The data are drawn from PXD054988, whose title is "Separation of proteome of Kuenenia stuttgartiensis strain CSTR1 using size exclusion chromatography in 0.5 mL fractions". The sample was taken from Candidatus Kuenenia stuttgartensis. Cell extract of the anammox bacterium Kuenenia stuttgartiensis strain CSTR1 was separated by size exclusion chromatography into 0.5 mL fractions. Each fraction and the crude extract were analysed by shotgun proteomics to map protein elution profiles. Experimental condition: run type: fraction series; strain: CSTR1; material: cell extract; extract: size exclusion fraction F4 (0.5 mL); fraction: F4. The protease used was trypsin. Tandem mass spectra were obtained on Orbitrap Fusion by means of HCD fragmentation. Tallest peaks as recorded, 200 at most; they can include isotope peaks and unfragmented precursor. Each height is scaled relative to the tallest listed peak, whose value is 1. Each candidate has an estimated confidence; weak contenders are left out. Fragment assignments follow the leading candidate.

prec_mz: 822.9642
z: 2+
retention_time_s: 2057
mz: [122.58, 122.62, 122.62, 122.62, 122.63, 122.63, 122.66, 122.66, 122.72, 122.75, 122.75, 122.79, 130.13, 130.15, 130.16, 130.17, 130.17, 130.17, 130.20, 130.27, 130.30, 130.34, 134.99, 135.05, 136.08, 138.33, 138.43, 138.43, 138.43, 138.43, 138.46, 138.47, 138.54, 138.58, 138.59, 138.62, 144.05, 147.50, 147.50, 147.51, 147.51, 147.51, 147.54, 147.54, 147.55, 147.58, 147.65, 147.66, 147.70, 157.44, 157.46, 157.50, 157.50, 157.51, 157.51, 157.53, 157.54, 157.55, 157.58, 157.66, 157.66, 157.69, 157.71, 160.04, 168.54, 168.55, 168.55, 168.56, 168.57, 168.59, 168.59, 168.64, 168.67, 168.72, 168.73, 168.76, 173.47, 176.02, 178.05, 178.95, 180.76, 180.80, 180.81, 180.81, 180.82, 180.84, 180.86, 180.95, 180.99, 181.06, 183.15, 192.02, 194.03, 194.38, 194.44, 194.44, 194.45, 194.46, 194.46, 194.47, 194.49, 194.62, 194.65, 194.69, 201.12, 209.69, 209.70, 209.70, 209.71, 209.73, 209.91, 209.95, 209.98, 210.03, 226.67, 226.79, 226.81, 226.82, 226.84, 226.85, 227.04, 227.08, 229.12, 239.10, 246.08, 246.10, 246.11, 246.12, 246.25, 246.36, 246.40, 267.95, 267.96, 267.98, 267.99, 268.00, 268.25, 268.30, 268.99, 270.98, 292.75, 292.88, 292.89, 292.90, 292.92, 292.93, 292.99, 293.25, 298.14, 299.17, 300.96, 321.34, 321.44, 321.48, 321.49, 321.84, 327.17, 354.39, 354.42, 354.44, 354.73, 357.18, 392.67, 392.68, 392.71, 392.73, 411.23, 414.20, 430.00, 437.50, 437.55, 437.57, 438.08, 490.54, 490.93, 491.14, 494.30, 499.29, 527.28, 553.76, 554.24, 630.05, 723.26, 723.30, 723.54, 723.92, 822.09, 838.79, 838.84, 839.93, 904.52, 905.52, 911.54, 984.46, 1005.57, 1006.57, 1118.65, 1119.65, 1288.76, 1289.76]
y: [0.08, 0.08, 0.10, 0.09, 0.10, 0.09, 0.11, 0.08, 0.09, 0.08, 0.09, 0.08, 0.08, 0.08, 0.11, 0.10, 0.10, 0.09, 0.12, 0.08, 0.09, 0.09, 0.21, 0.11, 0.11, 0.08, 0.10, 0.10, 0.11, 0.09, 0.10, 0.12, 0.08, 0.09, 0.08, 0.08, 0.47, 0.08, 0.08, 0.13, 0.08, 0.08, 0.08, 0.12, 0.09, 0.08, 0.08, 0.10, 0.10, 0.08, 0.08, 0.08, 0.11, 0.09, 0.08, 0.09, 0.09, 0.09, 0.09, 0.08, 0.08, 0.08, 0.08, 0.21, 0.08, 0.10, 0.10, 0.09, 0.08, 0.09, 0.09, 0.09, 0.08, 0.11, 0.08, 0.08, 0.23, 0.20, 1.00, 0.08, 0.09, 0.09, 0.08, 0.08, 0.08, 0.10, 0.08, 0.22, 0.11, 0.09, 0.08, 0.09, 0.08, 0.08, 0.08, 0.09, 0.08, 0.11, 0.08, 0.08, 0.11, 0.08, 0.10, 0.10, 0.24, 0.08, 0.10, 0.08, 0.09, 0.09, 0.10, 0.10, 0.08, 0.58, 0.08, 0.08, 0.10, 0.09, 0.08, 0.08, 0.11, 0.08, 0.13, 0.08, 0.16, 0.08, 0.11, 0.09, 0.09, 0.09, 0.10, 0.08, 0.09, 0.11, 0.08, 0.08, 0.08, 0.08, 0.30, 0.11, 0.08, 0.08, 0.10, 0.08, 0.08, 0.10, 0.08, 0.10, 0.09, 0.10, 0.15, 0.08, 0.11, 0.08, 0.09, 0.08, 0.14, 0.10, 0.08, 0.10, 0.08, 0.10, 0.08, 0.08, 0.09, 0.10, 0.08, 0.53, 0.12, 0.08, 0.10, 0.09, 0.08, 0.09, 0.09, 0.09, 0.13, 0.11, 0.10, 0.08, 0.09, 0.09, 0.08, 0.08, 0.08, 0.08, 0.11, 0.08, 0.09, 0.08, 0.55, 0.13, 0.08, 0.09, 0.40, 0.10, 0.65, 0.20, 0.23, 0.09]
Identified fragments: [(494.30, "y4"), (904.52, "y8"), (1005.57, "y9"), (1118.65, "y10"), (1288.76, "y12"), (229.12, "b2"), (357.18, "b3"), (414.20, "b4"), (527.28, "b5"), (201.12, "a2"), (499.29, "a5"), (298.14, "PAE internal"), (299.17, "LQG internal"), (411.23, "PAEI internal"), (905.52, "y8+i"), (1006.57, "y9+i"), (1119.65, "y10+i"), (1289.76, "y12+i")]
Likeliest peptide: DLQGILTPAEITVFK (99%)
Mods: none
Calculated monoisotopic mass: 1643.9134 Da
Error: +0.3 ppm
Intensity explained: 17%
Backbone bonds with an ion: 7 of 14
From protein: Large ribosomal subunit protein uL11 (rplK, Q1Q132)
Position in protein: 48-62
Taxon: Kuenenia stuttgartiensis
Neutral mass: 1643.914 Da
Residues the ladder does not order: D1-L2, P8-I11, T12-K15